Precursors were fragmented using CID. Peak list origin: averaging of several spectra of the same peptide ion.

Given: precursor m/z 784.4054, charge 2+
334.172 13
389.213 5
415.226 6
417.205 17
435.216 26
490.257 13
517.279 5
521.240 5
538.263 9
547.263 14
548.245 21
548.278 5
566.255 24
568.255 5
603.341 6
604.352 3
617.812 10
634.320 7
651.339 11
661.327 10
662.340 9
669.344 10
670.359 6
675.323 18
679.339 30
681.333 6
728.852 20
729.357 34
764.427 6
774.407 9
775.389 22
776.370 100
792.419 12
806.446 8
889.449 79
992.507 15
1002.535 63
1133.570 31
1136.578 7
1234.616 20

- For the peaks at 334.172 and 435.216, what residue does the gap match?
  The separation is 101.044, consistent with threonine (T) at residue mass 101.048.

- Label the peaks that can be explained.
  547.263 y5
675.323 y6 +Q
776.370 y7 +T
889.449 y8 +L
1002.535 y9 +L
1133.570 y10 +M
1234.616 y11 +T
617.812 y11++
334.172 b3 +YGL
435.216 b4 +T
566.255 b5 +M
679.339 b6 +L
792.419 b7 +L
417.205 b4-H2O
548.245 b5-H2O
661.327 b6-H2O
774.407 b7-H2O
538.263 a5
651.339 a6
764.427 a7
775.389 p-H2O++

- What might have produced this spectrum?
  YGLTMLLTQDEGVK
Confidence: secure, 99%
Not ruled out: none in contention

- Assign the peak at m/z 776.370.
  The peak at m/z 776.370 is y7: the last 7 residues (TQDEGVK), charge 1+.

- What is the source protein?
  Mitotic spindle checkpoint protein MAD2 (MAD2, Q9XFH3), residues 49 to 62.

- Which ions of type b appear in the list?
  b3, b4, b5, b6 and b7.

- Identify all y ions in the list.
  y5, y6, y7, y8, y9, y10 and y11.